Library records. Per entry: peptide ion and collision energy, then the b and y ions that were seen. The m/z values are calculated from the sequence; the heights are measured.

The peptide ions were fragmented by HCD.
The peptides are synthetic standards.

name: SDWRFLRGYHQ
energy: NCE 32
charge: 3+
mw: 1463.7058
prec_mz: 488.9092
mzs: [147.076,203.066,284.135,460.741,481.254,504.220,509.764,591.296,631.831,659.826,660.321,689.344,920.474,1181.585]
intensities: [86.5,5.3,5.5,2.6,4.8,3.3,11.4,45.9,5.9,100.0,80.8,2.2,1.2,3.3]
ann: ["y1","b2","y2","y7^2","b7^2","y4","b8^2","b9^2","y9^2","b10^2","y5","y10^2","y7","b9"]

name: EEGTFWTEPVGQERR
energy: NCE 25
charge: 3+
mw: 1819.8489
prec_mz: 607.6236
mzs: [166.114,175.119,259.092,316.114,323.175,331.220,417.162,421.236,485.757,536.281,629.320,702.855,753.378,781.889,846.410]
intensities: [1.0,0.3,3.9,0.5,0.9,1.7,1.3,10.2,7.3,48.6,100.0,52.7,5.9,42.5,2.2]
ann: ["y2^2","y1","b2","b3","y5^2","y2","b4","y7^2","y8^2","y9^2","y10^2","y11^2","y12^2","y13^2","y14^2"]

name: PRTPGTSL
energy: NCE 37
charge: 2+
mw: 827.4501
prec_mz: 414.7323
mzs: [132.102,219.134,254.161,255.145,355.209,509.283,610.331,697.363,731.405]
intensities: [100.0,63.6,47.2,16.4,32.5,54.9,24.8,11.4,5.2]
ann: ["y1","y2","b2","b5^2","b3","b5","b6","b7","y7"]

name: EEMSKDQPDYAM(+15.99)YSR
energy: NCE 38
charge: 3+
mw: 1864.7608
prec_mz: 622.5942
mzs: [175.119,259.092,262.151,425.214,572.250,643.287,720.287,806.350,921.377,1018.430,1146.488]
intensities: [100.0,56.1,54.3,99.4,98.3,77.5,12.8,77.5,30.9,46.5,9.2]
ann: ["y1","b2","y2","y3","y4","y5","b6","y6","y7","y8","y9"]

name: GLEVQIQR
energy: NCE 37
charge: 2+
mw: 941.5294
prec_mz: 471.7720
mzs: [171.113,175.119,300.155,303.178,416.262,544.320,643.389,772.431]
intensities: [89.8,51.1,23.7,35.2,47.7,88.6,100.0,100.0]
ann: ["b2","y1","b3","y2","y3","y4","y5","y6"]

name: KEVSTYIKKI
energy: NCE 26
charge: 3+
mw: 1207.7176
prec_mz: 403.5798
mzs: [132.102,194.650,251.192,258.145,260.197,332.723,357.213,388.292,426.763,444.245,475.271,476.297,501.376,539.319,540.819,545.293,664.439,708.356,765.487,821.440,852.519,949.535]
intensities: [19.7,1.9,24.5,7.2,71.4,33.8,16.9,100.0,29.1,19.0,7.5,54.1,83.7,23.0,87.1,63.9,45.1,30.9,14.2,11.0,36.6,11.3]
ann: ["y1","y3^2","y4^2","b2","y2","y5^2","b3","y3","y7^2","b4","b8^2","y8^2","y4","b9^2","y9^2","b5","y5","b6","y6","b7","y7","b8"]

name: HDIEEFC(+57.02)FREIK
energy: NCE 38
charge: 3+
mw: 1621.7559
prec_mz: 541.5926
mzs: [147.113,253.093,260.197,346.708,366.177,389.239,426.723,495.220,500.258,545.341,564.779,617.769,624.262,629.300,682.290,685.842,692.409,738.832,743.356,771.331,852.440,931.361,999.508,1078.430,1128.551,1257.593]
intensities: [40.5,100.0,24.7,1.9,31.0,1.3,4.6,36.0,7.8,9.4,4.2,19.6,40.4,6.4,28.4,3.7,26.4,2.8,10.1,9.1,36.9,2.5,18.6,1.0,14.3,12.8]
ann: ["y1","b2","y2","y5^2","b3","y3","y6^2","b4","y7^2","y4","y8^2","b9^2","b5","y9^2","b10^2","y10^2","y5","b11^2","y11^2","b6","y6","b7","y7","b8","y8","y9"]

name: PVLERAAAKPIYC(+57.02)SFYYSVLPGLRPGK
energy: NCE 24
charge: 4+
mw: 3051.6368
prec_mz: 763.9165
mzs: [147.113,197.128,204.134,242.154,301.187,362.727,419.269,439.255,457.288,468.785,512.319,517.311,519.613,568.636,570.372,573.853,593.851,595.356,622.991,627.394,655.385,666.393,677.345,706.356,706.368,724.446,737.430,777.073,778.916,808.468,828.431,837.531,852.451,872.448,918.160,933.982,936.599,953.980,1015.514,1023.631,1059.030,1059.048,1108.564,1165.106]
intensities: [0.5,1.3,0.4,0.4,2.1,47.5,12.8,0.5,1.0,3.6,1.2,0.4,0.4,1.2,1.2,0.9,0.9,0.6,4.1,4.2,0.7,0.6,3.9,12.1,12.1,100.0,1.0,1.7,1.2,3.2,0.8,9.9,6.7,1.2,1.2,7.9,4.0,1.5,3.2,1.9,12.7,12.7,19.0,6.3]
ann: ["y1","b2","y2","y7^3","y3","y7^2","y8^2","b4","y4","b9^2","y10^2","b10^2","b14^3","b15^3","y5","b11^2","y11^2","b5","b16^3","y6","b12^2","b6","b17^3","b18^3","y18^3","y7","b7","b20^3","b14^2","b8","b22^3","y8","b15^2","y15^2","b24^3","b16^2","y9","y16^2","b17^2","y10","b18^2","y18^2","b19^2","b20^2"]

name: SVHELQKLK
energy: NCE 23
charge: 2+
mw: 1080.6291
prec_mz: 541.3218
mzs: [147.113,187.108,260.197,324.167,388.292,411.727,448.272,453.209,468.269,497.806,516.350,566.293,629.434,694.352,758.477,822.447,895.536,935.531]
intensities: [9.8,2.9,4.8,11.4,2.9,1.9,100.0,8.7,7.3,2.3,3.6,5.4,7.8,5.0,17.1,6.9,11.4,12.6]
ann: ["y1","b2","y2","b3","y3","b7^2","y7^2","b4","b8^2","y8^2","y4","b5","y5","b6","y6","b7","y7","b8"]

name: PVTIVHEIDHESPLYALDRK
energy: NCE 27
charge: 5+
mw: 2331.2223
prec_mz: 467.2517
mzs: [147.113,152.111,197.128,209.624,266.166,298.176,301.685,303.214,324.197,325.859,354.870,381.205,383.216,388.719,411.260,418.241,424.219,439.758,443.570,445.261,453.230,481.912,485.581,488.285,502.774,510.329,519.607,523.275,531.325,531.801,562.621,571.304,577.630,596.322,601.309,602.362,608.308,635.825,641.330,664.852,677.346,679.025,679.341,712.708,722.365,727.867,765.425,776.430,784.409,843.428,865.941,878.509,901.460,975.562,1004.541]
intensities: [6.0,38.8,29.9,3.3,35.4,15.6,33.2,24.0,18.2,15.8,3.6,27.9,21.5,7.5,16.8,82.9,38.4,6.0,13.2,3.1,96.3,2.0,75.2,61.2,17.9,7.7,4.3,27.5,100.0,38.5,12.8,12.7,2.2,13.5,2.7,73.4,21.3,8.0,21.9,4.4,1.5,7.3,38.9,7.0,1.9,5.6,25.6,2.4,45.8,3.4,6.6,2.6,2.2,2.9,4.3]
ann: ["y1","y2^2","b2","y3^2","y4^2","b3","y5^2","y2","b6^2","y8^3","y9^3","b10^3","y6^2","b7^2","b4","y3","b11^3","y7^2","y11^3","b8^2","b12^3","y12^3","b13^3","y8^2","b9^2","b5","y13^3","b14^3","y4","y9^2","y14^3","b10^2","b15^3","y10^2","b16^3","y5","y15^3","b11^2","y16^3","y11^2","b18^3","y17^3","b12^2","y18^3","y12^2","b13^2","y6","b7","b14^2","y14^2","b15^2","y7","b16^2","y8","b9"]

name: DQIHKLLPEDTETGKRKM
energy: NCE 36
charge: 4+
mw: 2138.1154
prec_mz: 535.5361
mzs: [150.058,244.093,278.153,281.678,310.189,311.669,357.177,360.713,368.211,397.212,424.753,431.215,434.254,468.910,473.279,475.758,494.236,533.271,537.801,549.303,562.349,594.989,595.314,597.793,619.371,622.331,632.684,646.319,664.029,702.861,720.419,735.415,759.403,823.451,848.499,849.461,891.980,950.509,1065.536,1194.578,1291.631]
intensities: [2.4,43.2,4.1,0.5,3.3,1.7,2.9,16.8,14.4,0.2,10.7,58.4,5.3,1.2,0.7,14.9,8.2,19.2,1.0,2.3,2.6,14.6,16.6,21.4,11.2,12.1,4.8,100.0,0.6,7.4,12.9,15.2,3.5,4.3,4.8,5.0,0.4,4.8,4.9,1.5,0.3]
ann: ["y1","b2","y2","y4^2","y5^2","b5^2","b3","y6^2","b6^2","b10^3","b7^2","y11^3","y3","y12^3","b8^2","y8^2","b4","y9^2","b9^2","y14^3","y4","y15^3","b10^2","y10^2","y5","b5","y16^3","y11^2","b17^3","y12^2","y6","b6","y13^2","y14^2","b7","y7","y15^2","y8","y9","y10","y11"]

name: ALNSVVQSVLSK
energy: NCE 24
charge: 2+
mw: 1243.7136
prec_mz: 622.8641
mzs: [147.113,185.128,234.145,299.171,347.229,380.732,386.203,430.266,446.297,473.782,485.272,530.803,533.329,584.340,587.346,661.388,712.399,760.456,799.431,859.525,898.499,946.557,1011.583,1060.600,1098.615]
intensities: [3.2,24.8,13.8,16.0,12.5,0.4,13.3,0.8,4.8,1.1,20.4,29.1,16.1,6.4,4.9,26.5,2.5,100.0,1.3,20.4,1.5,22.6,2.1,31.7,0.7]
ann: ["y1","b2","y2","b3","y3","y7^2","b4","y8^2","y4","y9^2","b5","y10^2","y5","b6","y11^2","y6","b7","y7","b8","y8","b9","y9","b10","y10","b11"]

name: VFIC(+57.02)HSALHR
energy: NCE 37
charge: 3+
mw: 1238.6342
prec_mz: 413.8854
mzs: [175.119,247.144,312.178,360.699,425.262,440.714,496.299,583.331,657.318,720.390,880.421,993.505]
intensities: [75.0,6.1,15.3,25.4,15.7,17.9,31.7,100.0,3.0,45.9,34.4,1.7]
ann: ["y1","b2","y2","y6^2","y3","y7^2","y4","y5","b5","y6","y7","y8"]